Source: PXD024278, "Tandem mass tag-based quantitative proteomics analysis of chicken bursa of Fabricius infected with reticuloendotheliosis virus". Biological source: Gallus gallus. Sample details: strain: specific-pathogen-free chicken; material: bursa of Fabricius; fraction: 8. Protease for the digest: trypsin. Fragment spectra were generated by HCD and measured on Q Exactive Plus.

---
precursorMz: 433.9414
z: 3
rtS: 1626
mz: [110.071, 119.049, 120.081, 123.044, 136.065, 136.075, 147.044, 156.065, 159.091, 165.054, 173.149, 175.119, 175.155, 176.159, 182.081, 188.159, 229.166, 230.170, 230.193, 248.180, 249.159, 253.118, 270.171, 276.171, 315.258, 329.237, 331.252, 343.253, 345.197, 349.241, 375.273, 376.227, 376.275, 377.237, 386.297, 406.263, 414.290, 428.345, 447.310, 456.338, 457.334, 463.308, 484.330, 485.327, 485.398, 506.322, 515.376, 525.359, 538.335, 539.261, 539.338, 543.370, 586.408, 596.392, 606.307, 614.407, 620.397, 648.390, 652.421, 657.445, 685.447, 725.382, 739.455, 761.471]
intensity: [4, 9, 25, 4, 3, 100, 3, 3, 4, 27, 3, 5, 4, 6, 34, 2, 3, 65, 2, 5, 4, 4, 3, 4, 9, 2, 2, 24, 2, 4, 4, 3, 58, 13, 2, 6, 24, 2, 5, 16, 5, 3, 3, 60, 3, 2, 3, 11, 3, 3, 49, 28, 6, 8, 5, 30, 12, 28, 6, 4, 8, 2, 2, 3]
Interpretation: (tmt)-IAAYLYK(tmt)
Conf.: confident
Formula: C58[13C]8H104N10[15N]2O14
Mass error: +1.5 ppm
Bond coverage: 6 of 6
From protein: Clathrin heavy chain (CLTCL1, A0A8V1A986)
Residues: 1510-1516
Species: Gallus gallus
Residues the ladder does not order: none
Identified fragments: 136.075 = Imm-Y, 230.170 = cleaved tag, 270.171 = y2++, 315.258 = a1+, 343.253 = b1+, 376.275 = y1+, 386.297 = a2+, 414.290 = b2+, 457.334 = a3+, 485.327 = b3+, 539.338 = y2+, 620.397 = a4+, 648.390 = b4+, 652.421 = y3+, 761.471 = b5+